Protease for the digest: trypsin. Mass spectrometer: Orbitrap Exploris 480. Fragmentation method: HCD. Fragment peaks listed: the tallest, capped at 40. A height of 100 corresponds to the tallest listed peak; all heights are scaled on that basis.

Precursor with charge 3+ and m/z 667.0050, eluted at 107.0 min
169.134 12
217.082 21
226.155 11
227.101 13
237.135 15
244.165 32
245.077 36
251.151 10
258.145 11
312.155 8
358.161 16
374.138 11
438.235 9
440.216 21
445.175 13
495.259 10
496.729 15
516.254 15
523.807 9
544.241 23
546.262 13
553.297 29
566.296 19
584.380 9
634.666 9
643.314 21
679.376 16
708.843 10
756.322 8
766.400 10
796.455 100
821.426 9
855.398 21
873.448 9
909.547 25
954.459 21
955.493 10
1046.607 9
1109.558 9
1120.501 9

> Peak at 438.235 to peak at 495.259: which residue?
The gap is 57.024, which matches glycine (G), residue mass 57.021.

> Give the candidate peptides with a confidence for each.
- DELFGTVKDDLSLAGYQK	confident, 99%

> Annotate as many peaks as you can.
m/z 217.082: a2
m/z 245.077: b2
m/z 258.145: y2-NH3
m/z 358.161: b3
m/z 438.235: y3
m/z 495.259: y4
m/z 544.241: b5-H2O
m/z 546.262: y10-H2O++
m/z 566.296: y5
m/z 679.376: y6
m/z 708.843: b13-NH3++
m/z 766.400: y7
m/z 821.426: y15++
m/z 873.448: b8-NH3
m/z 1109.558: y10
m/z 1120.501: b10
Likely co-fragmented peptide: VPEM[Oxidation]AVPDVHLPDVQLPK (3+), giving y2 244.165, y5 584.380, b6 643.314, y7 796.455, b8 855.398, b9 954.459